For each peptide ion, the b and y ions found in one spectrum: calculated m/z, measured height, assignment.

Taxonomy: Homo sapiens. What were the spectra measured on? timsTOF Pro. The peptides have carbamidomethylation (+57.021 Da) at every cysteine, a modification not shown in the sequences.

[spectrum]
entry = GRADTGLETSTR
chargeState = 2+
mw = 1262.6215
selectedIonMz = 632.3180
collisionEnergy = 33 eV
# Ion m/z,RelativeIntensity,assignment
214.130,56,b2
363.199,81,y3
400.194,100,b4
464.246,66,y4
501.242,40,b5
558.263,21,b6
593.289,38,y5
671.347,44,b7
706.373,68,y6
763.394,49,y7
800.390,42,b8
864.442,59,y8
901.437,27,b9
979.469,52,y9
988.469,35,b10
1050.506,27,y10
1089.517,43,b11

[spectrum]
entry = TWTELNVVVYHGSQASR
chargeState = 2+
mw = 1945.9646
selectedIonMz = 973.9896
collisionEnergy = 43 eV
# Ion m/z,RelativeIntensity,assignment
333.188,52,y3
518.225,35,b4
605.300,60,y6
631.309,39,b5
742.359,28,y7
745.352,39,b6
844.420,16,b7
905.422,55,y8
943.488,65,b8
1004.491,100,y9
1042.557,60,b9
1103.559,70,y10
1202.628,43,y11
1205.620,11,b10
1316.671,47,y12
1342.679,25,b11
1429.755,75,y13

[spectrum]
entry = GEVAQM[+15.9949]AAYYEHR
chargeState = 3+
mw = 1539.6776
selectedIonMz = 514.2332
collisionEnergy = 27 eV
# Ion m/z,RelativeIntensity,assignment
286.140,18,b3
302.646,55,y4++
312.178,76,y2
357.177,73,b4
441.220,29,y3
528.732,36,y8++
604.284,50,y4
628.280,100,y10++
703.308,10,b7
767.347,41,y5
838.384,94,y6
909.421,64,y7
1056.457,41,y8

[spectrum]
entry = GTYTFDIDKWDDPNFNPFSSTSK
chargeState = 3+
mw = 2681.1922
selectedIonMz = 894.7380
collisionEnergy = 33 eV
# Ion m/z,RelativeIntensity,assignment
322.140,59,b3
377.193,38,y7++
422.225,32,y4
423.187,48,b4
434.214,46,y8++
507.748,34,y9++
509.257,36,y5
570.256,39,b5
613.296,84,y11++
614.288,73,b10++
656.325,54,y6
670.810,28,y12++
671.801,43,b11++
685.283,39,b6
729.315,56,b12++
753.378,100,y7
777.841,43,b13++
798.367,34,b7
821.363,52,y14++
834.862,32,b14++
867.421,42,y8
885.410,17,y15++
908.397,49,b15++
913.394,23,b8
942.924,25,y16++
965.418,49,b16++
999.466,99,y17++
1014.489,41,y9
1056.979,43,y18++
1128.532,46,y10
1130.513,31,y19++
1130.995,27,b19++
1181.037,37,y20++
1225.585,6,y11
1227.568,23,b10
1262.569,11,y21++
1268.551,19,b22++
1342.595,29,b11
1457.622,21,b12